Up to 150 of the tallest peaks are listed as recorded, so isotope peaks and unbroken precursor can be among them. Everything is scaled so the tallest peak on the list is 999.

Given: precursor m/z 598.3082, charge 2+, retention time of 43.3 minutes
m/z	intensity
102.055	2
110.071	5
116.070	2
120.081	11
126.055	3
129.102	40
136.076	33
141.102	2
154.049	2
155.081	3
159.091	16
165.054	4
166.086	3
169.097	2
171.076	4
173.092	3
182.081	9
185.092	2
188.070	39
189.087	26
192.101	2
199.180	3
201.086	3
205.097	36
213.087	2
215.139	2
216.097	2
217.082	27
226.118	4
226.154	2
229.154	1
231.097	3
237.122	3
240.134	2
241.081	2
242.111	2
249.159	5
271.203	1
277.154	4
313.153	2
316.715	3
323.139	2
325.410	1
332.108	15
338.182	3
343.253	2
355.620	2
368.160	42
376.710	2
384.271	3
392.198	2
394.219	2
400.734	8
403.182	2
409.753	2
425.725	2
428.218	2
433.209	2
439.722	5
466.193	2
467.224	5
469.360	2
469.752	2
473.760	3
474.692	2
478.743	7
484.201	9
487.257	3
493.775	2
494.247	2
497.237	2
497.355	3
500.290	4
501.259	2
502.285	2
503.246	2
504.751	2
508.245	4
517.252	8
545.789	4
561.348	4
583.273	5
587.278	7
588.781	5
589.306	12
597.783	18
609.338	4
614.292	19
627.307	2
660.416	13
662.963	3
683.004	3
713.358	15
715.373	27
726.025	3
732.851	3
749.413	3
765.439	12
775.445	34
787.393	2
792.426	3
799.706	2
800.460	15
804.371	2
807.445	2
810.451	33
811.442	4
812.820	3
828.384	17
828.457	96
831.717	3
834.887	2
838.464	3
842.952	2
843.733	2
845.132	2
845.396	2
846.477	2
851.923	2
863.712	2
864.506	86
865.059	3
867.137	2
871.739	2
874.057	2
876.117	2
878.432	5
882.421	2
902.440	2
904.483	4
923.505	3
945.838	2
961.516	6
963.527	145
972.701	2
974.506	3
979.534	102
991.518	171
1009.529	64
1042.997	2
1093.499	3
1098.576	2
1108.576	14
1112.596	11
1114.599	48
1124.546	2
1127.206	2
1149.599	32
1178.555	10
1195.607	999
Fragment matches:
* 205.10 = y1 +W
* 368.16 = y2 +Y
* 609.34 = y4 +KL
* 765.44 = y5 +R
* 864.51 = y6 +V
* 979.53 = y7 +D
* 1108.58 = y8 +E
* 217.08 = b2 +SE
* 332.11 = b3 +D
* 587.28 = b5 +VR
* 715.37 = b6 +K
* 828.46 = b7 +L
* 991.52 = b8 +Y
* 961.52 = y7-H2O
* 545.79 = y8-H2O^2+
* 810.45 = b7-H2O
* 487.26 = b8-H2O^2+
* 189.09 = a2
* 800.46 = a7
* 963.53 = a8
* 589.31 = precursor-H2O^2+
* 1195.61 = precursor
* 384.27 = int. VRK
* 497.36 = int. VRKL
* 561.35 = int. RKLY
* 102.06 = immonium E
* 136.08 = immonium Y
* 159.09 = immonium W
Best candidate: SEDVRKLYW
Estimated confidence: 99%
Modifications: none
Formula: C55H82N14O16
Calculated monoisotopic mass: 1194.6033 Da
Precursor error: -1.2 ppm
Explained intensity: 74%
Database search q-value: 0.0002
Species: Homo sapiens
Observed mass: 1194.602 Da
Order not shown by the fragments: none

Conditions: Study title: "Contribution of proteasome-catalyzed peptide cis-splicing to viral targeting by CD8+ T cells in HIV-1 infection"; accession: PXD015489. Sampled organism(s): Homo sapiens. Sample details: strain: C8166; material: T cell line cells; treatment: uninfected; extract: HLA class I-bound peptides (W6/32 immunoprecipitation). These peptides were analyzed without prior protease digestion. Acquisition was done on Orbitrap Fusion Lumos.